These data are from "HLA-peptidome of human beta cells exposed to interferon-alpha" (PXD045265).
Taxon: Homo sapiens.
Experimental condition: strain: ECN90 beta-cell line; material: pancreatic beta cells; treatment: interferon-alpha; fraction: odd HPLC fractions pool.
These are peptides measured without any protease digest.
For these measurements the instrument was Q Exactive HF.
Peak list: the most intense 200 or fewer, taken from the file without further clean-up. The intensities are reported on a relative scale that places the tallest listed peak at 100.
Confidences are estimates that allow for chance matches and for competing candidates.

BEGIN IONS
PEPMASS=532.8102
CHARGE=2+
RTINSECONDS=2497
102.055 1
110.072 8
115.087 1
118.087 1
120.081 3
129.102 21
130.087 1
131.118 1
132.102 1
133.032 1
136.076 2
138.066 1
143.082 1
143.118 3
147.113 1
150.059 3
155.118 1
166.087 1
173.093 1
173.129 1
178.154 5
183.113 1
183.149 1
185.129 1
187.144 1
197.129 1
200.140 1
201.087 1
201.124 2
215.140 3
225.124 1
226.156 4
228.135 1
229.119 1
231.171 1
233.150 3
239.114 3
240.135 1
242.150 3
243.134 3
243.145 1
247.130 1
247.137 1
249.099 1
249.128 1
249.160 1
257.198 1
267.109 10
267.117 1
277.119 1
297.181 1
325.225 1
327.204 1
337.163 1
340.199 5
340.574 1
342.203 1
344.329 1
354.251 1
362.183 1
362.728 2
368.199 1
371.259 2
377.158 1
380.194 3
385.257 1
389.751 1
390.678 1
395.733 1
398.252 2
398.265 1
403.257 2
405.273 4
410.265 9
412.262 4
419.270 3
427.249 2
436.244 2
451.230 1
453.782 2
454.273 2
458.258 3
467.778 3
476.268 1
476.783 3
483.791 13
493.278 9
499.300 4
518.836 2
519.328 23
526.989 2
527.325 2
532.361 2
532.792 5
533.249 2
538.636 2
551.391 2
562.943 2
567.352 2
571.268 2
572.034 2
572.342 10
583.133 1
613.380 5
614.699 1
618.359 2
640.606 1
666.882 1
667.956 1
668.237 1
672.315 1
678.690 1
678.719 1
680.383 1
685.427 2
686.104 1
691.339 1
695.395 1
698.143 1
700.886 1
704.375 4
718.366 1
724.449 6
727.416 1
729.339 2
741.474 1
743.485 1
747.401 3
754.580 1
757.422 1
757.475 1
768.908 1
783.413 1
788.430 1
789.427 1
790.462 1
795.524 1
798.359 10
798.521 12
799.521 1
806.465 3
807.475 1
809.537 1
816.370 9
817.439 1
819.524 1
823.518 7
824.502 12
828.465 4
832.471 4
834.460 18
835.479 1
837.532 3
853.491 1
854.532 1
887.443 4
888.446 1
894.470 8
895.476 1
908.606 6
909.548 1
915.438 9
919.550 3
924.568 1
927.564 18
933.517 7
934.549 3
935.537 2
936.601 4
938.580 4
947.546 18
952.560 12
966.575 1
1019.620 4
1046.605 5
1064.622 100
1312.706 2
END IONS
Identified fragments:
m/z 102.055: imm E
m/z 110.072: imm H
m/z 132.102: y1
m/z 215.140: y2-H2O
m/z 233.150: y2
m/z 239.114: a2
m/z 249.099: b2-H2O
m/z 267.109: b2
m/z 362.183: b3-H2O
m/z 380.194: b3
m/z 458.258: y5-NH3
m/z 493.278: b4
m/z 572.342: y6
m/z 685.427: y7
m/z 704.375: b7
m/z 832.471: b8
m/z 909.548: y9-H2O
m/z 933.517: b9
Proposed sequence: HELIPGGKTI
How sure: 99%
Mass error: +3.1 ppm
Explained intensity: 12%
Backbone bonds with an ion: 6 of 9
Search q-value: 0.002
From protein: Ubiquitin-protein ligase E3B (UBE3B, Q7Z3V4)
Residues the ladder does not order: H1-E2, P5-G7